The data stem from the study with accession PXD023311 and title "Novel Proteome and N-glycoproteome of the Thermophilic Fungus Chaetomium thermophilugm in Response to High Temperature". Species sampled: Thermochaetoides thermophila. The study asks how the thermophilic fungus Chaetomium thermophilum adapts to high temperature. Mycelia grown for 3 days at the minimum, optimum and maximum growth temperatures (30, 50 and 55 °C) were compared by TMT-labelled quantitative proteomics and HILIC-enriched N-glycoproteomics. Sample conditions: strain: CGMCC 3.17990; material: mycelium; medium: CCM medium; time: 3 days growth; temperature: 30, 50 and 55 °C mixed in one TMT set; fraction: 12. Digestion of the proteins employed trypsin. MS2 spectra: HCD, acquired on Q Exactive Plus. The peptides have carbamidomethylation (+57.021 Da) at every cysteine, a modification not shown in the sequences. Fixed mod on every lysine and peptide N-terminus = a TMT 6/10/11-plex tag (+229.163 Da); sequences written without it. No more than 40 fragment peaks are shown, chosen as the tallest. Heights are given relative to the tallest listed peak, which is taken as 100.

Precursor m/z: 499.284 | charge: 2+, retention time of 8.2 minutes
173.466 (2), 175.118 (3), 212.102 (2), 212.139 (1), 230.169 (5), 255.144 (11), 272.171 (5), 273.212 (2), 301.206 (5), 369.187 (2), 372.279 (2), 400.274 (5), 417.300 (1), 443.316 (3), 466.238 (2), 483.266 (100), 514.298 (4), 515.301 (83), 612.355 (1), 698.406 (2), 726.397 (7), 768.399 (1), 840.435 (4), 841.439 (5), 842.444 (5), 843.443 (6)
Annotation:
483.266 → y4
515.301 → b3
255.144 → y2-17
726.397 → b5
272.171 → y2
301.206 → b1
400.274 → b2
230.169 → tag ion
175.118 → y1
466.238 → y4-17
212.102 → int(PN)
369.187 → y3-17
273.212 → a1
698.406 → a5
372.279 → a2
612.355 → b4
Peptide call: AVDPNPR
Match confidence: very high, 99%
Calculated mass: 996.5555 Da | Matched intensity: 88% | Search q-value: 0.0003 | Protein match: Uncharacterized protein (CTHT_0047130, G0S9T7) | Precursor neutral mass: 996.553 Da